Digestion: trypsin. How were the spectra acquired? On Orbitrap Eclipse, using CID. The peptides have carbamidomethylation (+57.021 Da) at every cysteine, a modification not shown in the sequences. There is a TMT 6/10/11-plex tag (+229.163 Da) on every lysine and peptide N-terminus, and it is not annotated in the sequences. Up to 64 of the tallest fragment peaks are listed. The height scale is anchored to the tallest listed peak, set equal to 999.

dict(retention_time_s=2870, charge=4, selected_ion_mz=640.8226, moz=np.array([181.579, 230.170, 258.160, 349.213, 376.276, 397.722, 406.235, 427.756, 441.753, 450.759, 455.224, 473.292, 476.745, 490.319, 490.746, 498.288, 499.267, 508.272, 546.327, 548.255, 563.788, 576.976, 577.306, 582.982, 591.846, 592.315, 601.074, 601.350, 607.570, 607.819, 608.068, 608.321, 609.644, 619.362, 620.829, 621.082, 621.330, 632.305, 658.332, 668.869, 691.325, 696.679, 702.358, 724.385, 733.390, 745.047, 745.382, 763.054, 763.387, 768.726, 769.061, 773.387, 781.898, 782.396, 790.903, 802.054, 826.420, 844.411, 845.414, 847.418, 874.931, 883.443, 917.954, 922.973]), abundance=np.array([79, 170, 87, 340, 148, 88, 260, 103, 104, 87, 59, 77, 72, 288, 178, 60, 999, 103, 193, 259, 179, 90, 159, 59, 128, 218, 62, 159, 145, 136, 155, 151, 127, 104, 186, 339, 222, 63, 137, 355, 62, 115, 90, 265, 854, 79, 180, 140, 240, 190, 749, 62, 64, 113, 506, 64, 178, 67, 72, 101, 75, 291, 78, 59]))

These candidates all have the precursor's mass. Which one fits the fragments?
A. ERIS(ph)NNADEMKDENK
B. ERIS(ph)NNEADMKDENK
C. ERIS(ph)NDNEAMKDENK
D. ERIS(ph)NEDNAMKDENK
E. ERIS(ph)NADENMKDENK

Chosen: E (ERIS(ph)NADENMKDENK).

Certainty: 0.99
Fragment matches:
* 499.27 = b7-H3PO4++
* 733.39 = y8++
* 790.90 = y9++
* 668.87 = y7++
* 349.21 = b4-H3PO4++
* 883.44 = y11++
* 490.32 = y2
* 724.39 = y8-H2O++
* 406.24 = b5-H3PO4++
* 548.26 = b7++
* 546.33 = y5++
* 563.79 = b8-H3PO4++
* 826.42 = y10++
* 490.75 = b6++
* 230.17 = cleaved tag
* 601.35 = y3-H2O
* 376.28 = y1
* 782.40 = y9-NH3++
* 441.75 = b6-H3PO4++
* 619.36 = y3
* 258.16 = b2++
* 917.95 = y12-H3PO4++
* 473.29 = y2-NH3
* 874.93 = y11-NH3++
* 781.90 = y9-H2O++
* 498.29 = b2-NH3
* 455.22 = b5++